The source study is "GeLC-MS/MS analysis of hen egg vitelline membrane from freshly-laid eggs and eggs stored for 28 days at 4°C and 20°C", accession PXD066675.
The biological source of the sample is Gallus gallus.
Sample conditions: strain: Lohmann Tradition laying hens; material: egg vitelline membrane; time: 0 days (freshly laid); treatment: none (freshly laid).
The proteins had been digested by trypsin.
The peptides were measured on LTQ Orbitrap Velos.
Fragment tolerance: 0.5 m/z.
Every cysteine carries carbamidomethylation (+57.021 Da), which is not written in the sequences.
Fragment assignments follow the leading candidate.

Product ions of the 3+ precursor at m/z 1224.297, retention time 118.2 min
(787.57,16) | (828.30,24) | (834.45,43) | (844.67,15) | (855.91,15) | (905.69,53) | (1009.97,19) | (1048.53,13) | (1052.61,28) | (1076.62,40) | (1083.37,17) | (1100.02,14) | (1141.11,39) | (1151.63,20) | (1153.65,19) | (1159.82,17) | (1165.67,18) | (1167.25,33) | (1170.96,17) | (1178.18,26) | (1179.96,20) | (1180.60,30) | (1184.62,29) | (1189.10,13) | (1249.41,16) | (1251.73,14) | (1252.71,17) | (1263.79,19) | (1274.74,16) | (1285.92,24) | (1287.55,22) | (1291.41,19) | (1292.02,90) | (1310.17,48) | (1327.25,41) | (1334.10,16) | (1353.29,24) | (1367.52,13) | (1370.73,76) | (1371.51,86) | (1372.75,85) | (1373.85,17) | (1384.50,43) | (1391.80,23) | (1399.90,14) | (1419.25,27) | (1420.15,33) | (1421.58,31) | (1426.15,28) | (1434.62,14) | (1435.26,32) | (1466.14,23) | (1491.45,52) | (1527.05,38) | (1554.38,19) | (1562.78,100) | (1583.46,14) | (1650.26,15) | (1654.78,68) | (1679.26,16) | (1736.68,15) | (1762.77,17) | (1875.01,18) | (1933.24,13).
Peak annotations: y7 (834.45) | y8 +A (905.69) | y9 +F (1052.61) | y10 +V (1151.63) | y11 +T (1252.71) | y12 +F (1399.90) | y15 +PGT (1654.78) | y19²⁺ (1076.62) | y20²⁺ +E (1141.11) | y23²⁺ +GLM (1292.02) | y24²⁺ +A (1327.25) | y25²⁺ +S (1370.73) | y26²⁺ +Q (1434.62) | y27²⁺ +I (1491.45) | y28²⁺ +A (1527.05) | y29²⁺ +A (1562.78) | y33²⁺ (1762.77) | b25²⁺ (1310.17) | b27²⁺ +FA (1419.25) | b24-H2O²⁺ (1251.73)
Peptide call: FSTLVAAIQSAGLMENLNRPGTFTVFAPTNEAFR
Match confidence: 0.99
Runners-up: -
Mods: none; Chemical formula: C165H256N44O49S; Theoretical neutral mass: 3669.8614 Da; Share of listed intensity explained: 45%; Bond coverage: 17 of 33; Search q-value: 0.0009; Neutral mass: 3669.869 Da; Stretches of unproven order: S2-V5, G12-M14, N16-R19, P20-T22, P28-R34